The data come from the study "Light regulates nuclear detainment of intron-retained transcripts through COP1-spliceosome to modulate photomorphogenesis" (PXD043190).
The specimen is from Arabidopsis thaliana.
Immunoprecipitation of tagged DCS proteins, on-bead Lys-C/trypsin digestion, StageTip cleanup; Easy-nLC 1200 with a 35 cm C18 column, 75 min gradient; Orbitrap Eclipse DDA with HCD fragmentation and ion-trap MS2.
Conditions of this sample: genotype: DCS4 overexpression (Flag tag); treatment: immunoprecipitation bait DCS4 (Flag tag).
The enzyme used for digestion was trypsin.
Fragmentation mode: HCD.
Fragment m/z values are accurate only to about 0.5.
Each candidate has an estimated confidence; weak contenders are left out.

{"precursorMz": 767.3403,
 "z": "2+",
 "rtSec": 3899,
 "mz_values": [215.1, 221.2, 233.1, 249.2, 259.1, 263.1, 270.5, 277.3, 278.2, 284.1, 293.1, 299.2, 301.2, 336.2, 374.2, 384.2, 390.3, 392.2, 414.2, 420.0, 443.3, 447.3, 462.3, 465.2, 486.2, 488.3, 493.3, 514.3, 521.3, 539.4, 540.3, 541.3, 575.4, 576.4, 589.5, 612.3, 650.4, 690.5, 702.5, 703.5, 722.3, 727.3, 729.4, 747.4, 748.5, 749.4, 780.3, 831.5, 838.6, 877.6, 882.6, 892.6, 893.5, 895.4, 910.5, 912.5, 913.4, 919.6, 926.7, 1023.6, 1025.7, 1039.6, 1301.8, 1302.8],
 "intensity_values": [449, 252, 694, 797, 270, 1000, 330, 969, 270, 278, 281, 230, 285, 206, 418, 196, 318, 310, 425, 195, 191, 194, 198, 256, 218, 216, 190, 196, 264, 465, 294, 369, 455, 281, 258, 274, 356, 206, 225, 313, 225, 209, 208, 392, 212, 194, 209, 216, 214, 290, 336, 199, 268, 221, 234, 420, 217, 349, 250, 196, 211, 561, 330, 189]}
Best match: YLIGQDGYEFDVD
Conf.: 99%
Modifications: none; Calculated monoisotopic mass: 1532.6671 Da; Peptide ends: one end was not made by the enzyme
Peaks accounted for:
277.3: b2
249.2: a2
233.1: y2
1039.6: b9
575.4: b5
215.1: y2-H2O
747.4: b7
390.3: b3
893.5: b8-NH3
910.5: b8
748.5: b7 M+1
729.4: b7-H2O
690.5: b6
892.6: b8-H2O
447.3: b4